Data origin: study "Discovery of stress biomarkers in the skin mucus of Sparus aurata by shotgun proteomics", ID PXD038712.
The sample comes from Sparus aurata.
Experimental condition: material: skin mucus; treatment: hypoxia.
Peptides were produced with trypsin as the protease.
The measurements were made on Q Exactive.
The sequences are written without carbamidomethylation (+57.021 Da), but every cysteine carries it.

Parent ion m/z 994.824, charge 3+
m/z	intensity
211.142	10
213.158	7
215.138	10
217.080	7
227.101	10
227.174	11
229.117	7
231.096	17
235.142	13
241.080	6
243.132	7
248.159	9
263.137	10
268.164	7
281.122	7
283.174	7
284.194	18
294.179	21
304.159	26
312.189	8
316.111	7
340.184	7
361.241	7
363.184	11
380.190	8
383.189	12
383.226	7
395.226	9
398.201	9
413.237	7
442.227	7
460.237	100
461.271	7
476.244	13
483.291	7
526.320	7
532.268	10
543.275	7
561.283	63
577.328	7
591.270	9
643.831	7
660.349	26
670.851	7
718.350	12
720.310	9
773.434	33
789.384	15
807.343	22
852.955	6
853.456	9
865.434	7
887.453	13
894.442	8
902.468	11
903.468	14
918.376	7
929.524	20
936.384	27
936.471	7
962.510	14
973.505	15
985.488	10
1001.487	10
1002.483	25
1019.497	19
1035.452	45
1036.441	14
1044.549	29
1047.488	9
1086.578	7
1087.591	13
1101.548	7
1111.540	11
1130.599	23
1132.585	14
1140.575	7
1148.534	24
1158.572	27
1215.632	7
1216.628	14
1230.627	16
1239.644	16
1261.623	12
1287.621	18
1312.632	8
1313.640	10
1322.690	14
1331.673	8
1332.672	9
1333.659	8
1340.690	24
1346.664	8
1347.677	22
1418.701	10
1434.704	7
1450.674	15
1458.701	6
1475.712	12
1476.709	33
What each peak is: 363.18 is y3, 460.24 is y4, 561.28 is y5, 660.35 is y6, 773.43 is y7, 929.52 is y9, 1044.55 is y10, 1230.63 is y11, 1331.67 is y12, 1418.70 is y13, 227.17 is b2, 284.19 is b3, 526.32 is b5, 1019.50 is b10, 1132.59 is b11, 442.23 is y4-H2O, 543.28 is y5-H2O, 1001.49 is b10-H2O, 413.24 is int(LGLE), 1332.67 is y12 iso1
Hits: {"ILGLEGDASYLATEMSTWDGVIVTPSEK": "confident, 98%"}
Modified residues: none
Calculated monoisotopic mass: 2981.4580 Da
Cleavages seen: 15 of 27
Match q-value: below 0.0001
Residues whose order the peaks leave open: L4-E5, G6-Y10, A12-M15, G20-V21, S26-K28